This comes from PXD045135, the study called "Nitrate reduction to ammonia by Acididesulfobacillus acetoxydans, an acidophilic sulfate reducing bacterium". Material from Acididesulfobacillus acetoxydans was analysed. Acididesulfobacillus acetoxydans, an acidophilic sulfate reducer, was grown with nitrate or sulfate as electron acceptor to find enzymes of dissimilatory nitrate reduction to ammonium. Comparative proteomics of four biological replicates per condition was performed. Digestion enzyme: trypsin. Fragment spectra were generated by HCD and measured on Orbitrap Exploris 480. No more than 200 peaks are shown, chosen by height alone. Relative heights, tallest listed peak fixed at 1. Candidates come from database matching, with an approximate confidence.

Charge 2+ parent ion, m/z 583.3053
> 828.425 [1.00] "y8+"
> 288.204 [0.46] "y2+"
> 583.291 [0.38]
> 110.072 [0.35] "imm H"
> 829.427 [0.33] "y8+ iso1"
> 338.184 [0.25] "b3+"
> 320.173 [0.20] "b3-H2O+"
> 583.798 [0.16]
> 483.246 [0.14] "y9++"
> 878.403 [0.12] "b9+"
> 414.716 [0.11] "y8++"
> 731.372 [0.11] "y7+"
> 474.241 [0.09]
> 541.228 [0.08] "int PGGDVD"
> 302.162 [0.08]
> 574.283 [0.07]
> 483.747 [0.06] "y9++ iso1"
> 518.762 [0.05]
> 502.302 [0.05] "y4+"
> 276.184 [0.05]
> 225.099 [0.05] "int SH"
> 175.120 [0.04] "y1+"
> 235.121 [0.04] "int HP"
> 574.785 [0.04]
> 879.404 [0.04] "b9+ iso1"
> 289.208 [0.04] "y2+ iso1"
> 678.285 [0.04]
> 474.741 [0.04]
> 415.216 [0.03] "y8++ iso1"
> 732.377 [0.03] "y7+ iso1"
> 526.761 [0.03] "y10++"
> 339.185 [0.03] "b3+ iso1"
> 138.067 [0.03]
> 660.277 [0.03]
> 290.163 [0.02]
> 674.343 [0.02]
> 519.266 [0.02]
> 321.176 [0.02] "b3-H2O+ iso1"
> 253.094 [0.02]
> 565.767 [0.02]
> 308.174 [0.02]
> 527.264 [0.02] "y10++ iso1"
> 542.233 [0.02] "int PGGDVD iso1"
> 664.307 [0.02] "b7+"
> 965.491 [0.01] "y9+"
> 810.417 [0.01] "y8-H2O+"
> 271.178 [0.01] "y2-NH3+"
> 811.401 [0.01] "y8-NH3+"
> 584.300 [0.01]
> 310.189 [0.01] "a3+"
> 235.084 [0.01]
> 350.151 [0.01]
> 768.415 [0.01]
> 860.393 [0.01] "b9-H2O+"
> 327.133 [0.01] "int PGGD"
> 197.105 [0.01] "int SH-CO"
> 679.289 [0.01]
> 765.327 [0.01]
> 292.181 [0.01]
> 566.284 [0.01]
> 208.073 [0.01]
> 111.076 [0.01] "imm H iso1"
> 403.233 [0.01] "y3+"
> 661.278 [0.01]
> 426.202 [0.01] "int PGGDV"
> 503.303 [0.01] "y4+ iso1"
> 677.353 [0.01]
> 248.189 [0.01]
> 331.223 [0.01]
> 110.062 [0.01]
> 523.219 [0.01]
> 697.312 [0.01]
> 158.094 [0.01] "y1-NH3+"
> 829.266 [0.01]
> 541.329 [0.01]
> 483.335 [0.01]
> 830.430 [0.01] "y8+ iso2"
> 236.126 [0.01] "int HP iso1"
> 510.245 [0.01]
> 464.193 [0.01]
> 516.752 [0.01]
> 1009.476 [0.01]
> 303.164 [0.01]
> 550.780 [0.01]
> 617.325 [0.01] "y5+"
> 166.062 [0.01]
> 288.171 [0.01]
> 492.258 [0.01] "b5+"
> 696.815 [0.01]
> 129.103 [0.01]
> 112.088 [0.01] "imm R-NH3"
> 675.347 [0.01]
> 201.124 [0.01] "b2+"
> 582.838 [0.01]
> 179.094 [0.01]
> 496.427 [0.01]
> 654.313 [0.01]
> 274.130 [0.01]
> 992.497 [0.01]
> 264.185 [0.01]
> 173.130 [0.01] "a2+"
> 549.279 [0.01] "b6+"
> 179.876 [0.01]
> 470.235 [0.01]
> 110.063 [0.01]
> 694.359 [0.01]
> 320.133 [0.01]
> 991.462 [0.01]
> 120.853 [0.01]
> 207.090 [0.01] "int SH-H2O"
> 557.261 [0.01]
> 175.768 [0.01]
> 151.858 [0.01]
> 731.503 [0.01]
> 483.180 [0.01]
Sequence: LSHPGGDVDLR [99%]
Mods: none
Formula: C49H80N16O17
Error: +6.3 ppm
Backbone bonds with an ion: 10 of 10
Organism: Acididesulfobacillus acetoxydans
Measured neutral mass: 1164.596 Da
Residues whose order the peaks leave open: none